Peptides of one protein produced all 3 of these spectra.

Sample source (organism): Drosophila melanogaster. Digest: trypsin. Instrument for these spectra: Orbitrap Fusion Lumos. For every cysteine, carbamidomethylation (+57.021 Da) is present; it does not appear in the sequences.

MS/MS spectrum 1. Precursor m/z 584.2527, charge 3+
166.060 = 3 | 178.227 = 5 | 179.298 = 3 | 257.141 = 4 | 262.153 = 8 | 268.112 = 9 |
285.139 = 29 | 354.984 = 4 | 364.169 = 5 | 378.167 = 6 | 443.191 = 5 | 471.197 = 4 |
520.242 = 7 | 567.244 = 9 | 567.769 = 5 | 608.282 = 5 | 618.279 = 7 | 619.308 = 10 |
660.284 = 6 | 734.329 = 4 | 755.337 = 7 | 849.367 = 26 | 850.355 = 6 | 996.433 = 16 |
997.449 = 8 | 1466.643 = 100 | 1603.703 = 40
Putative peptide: FHFADHFDDVEESR, probability 0.99
Assigned peaks:
166.060 = 3 none | 178.227 = 5 none | 179.298 = 3 none | 257.141 = 4 a2 | 262.153 = 8 y2 | 268.112 = 9 none |
285.139 = 29 b2 | 354.984 = 4 none | 364.169 = 5 none | 378.167 = 6 b6++ | 443.191 = 5 none | 471.197 = 4 none |
520.242 = 7 y4 | 567.244 = 9 y9++ | 567.769 = 5 none | 608.282 = 5 none | 618.279 = 7 b5 | 619.308 = 10 y5 |
660.284 = 6 y11++ | 734.329 = 4 y6 | 755.337 = 7 b6 | 849.367 = 26 y7 | 850.355 = 6 none | 996.433 = 16 y8 |
997.449 = 8 none | 1466.643 = 100 y12 | 1603.703 = 40 y13

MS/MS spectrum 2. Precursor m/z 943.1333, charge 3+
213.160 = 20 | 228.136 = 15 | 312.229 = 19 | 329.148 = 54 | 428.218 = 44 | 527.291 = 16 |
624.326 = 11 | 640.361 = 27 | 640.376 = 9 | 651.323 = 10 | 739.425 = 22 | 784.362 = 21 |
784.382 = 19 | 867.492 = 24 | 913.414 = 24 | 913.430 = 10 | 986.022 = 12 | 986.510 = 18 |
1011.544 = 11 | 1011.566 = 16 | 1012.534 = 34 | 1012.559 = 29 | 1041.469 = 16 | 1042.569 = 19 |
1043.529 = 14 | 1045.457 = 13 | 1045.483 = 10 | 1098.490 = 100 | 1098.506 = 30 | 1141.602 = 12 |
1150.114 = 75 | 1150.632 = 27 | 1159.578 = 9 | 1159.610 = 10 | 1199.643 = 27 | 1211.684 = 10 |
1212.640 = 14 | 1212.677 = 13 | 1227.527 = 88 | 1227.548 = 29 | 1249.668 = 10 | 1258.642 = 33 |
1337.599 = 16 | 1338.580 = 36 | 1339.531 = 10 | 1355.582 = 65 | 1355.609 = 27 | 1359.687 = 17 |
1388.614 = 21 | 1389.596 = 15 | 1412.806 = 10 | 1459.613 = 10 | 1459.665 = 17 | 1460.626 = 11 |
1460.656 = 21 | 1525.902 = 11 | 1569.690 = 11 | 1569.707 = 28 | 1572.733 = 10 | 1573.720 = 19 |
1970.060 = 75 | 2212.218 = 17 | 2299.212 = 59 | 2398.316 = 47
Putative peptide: SDKPLVVQYEVTLQEGQECGGSYLK, probability 0.99
Assigned peaks:
213.160 = 20 none | 228.136 = 15 none | 312.229 = 19 internal-LVV | 329.148 = 54 none | 428.218 = 44 b4 | 527.291 = 16 none |
624.326 = 11 y6 | 640.361 = 27 b6 | 640.376 = 9 none | 651.323 = 10 none | 739.425 = 22 b7 | 784.362 = 21 y7 |
784.382 = 19 none | 867.492 = 24 b8 | 913.414 = 24 y8 | 913.430 = 10 none | 986.022 = 12 none | 986.510 = 18 none |
1011.544 = 11 none | 1011.566 = 16 none | 1012.534 = 34 b9-H2O | 1012.559 = 29 none | 1041.469 = 16 y9 | 1042.569 = 19 none |
1043.529 = 14 none | 1045.457 = 13 none | 1045.483 = 10 none | 1098.490 = 100 y10 | 1098.506 = 30 none | 1141.602 = 12 b10-H2O |
1150.114 = 75 none | 1150.632 = 27 none | 1159.578 = 9 none | 1159.610 = 10 b10 | 1199.643 = 27 none | 1211.684 = 10 none |
1212.640 = 14 none | 1212.677 = 13 none | 1227.527 = 88 y11 | 1227.548 = 29 none | 1249.668 = 10 none | 1258.642 = 33 none |
1337.599 = 16 y12-H2O | 1338.580 = 36 y12-NH3 | 1339.531 = 10 none | 1355.582 = 65 y12 | 1355.609 = 27 none | 1359.687 = 17 none |
1388.614 = 21 none | 1389.596 = 15 none | 1412.806 = 10 none | 1459.613 = 10 none | 1459.665 = 17 none | 1460.626 = 11 none |
1460.656 = 21 none | 1525.902 = 11 none | 1569.690 = 11 none | 1569.707 = 28 y14 | 1572.733 = 10 none | 1573.720 = 19 none |
1970.060 = 75 none | 2212.218 = 17 none | 2299.212 = 59 none | 2398.316 = 47 none

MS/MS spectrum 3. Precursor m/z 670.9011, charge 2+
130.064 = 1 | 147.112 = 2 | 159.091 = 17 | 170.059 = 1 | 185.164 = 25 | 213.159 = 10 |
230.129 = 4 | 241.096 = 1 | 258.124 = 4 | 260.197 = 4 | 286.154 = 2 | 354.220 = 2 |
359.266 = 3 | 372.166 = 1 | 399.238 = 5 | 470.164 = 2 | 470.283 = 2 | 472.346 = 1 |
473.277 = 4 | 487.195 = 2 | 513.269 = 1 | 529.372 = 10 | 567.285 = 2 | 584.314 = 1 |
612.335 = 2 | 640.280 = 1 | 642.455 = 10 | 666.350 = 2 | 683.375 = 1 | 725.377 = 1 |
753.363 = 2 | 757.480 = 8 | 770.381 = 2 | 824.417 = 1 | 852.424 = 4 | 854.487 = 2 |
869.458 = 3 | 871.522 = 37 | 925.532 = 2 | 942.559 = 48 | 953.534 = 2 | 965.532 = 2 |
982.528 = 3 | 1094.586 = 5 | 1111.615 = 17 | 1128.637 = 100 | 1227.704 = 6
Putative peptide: IVWANDLGLVLK, probability 0.99
Assigned peaks:
130.064 = 1 none | 147.112 = 2 y1 | 159.091 = 17 imm. W | 170.059 = 1 none | 185.164 = 25 a2 | 213.159 = 10 b2 |
230.129 = 4 internal-WA-CO | 241.096 = 1 none | 258.124 = 4 internal-WA | 260.197 = 4 y2 | 286.154 = 2 internal-VW | 354.220 = 2 none |
359.266 = 3 y3 | 372.166 = 1 internal-WAN | 399.238 = 5 b3 | 470.164 = 2 none | 470.283 = 2 b4 | 472.346 = 1 y4 |
473.277 = 4 none | 487.195 = 2 internal-WAND | 513.269 = 1 none | 529.372 = 10 y5 | 567.285 = 2 b5-NH3 | 584.314 = 1 b5 |
612.335 = 2 none | 640.280 = 1 none | 642.455 = 10 y6 | 666.350 = 2 none | 683.375 = 1 none | 725.377 = 1 none |
753.363 = 2 none | 757.480 = 8 y7 | 770.381 = 2 none | 824.417 = 1 none | 852.424 = 4 b8-NH3 | 854.487 = 2 y8-NH3 |
869.458 = 3 b8 | 871.522 = 37 y8 | 925.532 = 2 y9-NH3 | 942.559 = 48 y9 | 953.534 = 2 none | 965.532 = 2 none |
982.528 = 3 b9 | 1094.586 = 5 none | 1111.615 = 17 y10-NH3 | 1128.637 = 100 y10 | 1227.704 = 6 y11

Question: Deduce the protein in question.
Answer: SD17909p (Cnx99A, Q86P47).

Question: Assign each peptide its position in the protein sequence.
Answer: FHFADHFDDVEESR (144-157), IVWANDLGLVLK (189-200), SDKPLVVQYEVTLQEGQECGGSYLK (220-244).

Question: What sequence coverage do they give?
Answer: Together they cover 51 out of 677 residues (8%).